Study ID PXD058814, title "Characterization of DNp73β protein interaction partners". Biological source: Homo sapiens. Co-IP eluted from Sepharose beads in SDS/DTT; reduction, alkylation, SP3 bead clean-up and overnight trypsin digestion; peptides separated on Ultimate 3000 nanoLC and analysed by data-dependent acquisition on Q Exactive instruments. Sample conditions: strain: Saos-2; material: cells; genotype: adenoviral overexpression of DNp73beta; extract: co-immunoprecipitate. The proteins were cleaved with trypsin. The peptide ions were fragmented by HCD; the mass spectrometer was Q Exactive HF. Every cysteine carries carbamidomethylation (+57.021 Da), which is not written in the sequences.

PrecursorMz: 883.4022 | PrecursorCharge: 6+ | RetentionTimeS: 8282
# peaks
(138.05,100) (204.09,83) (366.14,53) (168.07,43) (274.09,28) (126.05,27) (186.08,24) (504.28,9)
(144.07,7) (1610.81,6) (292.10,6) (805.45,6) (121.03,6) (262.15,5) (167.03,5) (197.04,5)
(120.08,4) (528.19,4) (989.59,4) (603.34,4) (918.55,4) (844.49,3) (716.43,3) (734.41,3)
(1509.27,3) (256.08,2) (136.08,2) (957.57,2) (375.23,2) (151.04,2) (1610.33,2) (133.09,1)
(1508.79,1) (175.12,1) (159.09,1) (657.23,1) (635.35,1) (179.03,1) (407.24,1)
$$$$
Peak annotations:
- 175.12: y1
- 262.15: y2
- 375.23: y3
- 504.28: y4
- 603.34: y5
- 716.43: y6
- 844.49: y7
- 957.57: y8
- 407.24: b4
- 635.35: b6
- 734.41: b7
- 805.45: b8
- 918.55: b9
- 989.59: b10
- 138.05: oxonium HexNAc fragment
- 144.07: oxonium HexNAc fragment
- 168.07: oxonium HexNAc-2H2O
- 186.08: oxonium HexNAc-H2O
- 204.09: oxonium HexNAc
- 274.09: oxonium NeuAc-H2O
- 292.10: oxonium NeuAc
- 366.14: oxonium HexHexNAc
- 528.19: oxonium Hex2HexNAc
- 657.23: oxonium HexHexNAcNeuAc
- 1508.79: Y0^2
- 1610.33: Y1^2
- 120.08: Imm-F
- 136.08: Imm-Y
Top candidate: VVHAVEVALATFNAESN[Glycan:HexNAc5Hex6NeuAc1]GSYLQLVEISR
Conf.: 90%
Formula: C221H356N42O106
Monoisotopic mass: 5294.3758 Da
Bonds covered: 14 of 27
Source protein: Alpha-2-HS-glycoprotein (AHSG, P12763)
Protein positions: 160-187
Taxon: Bos taurus
Precursor neutral mass: 5294.370 Da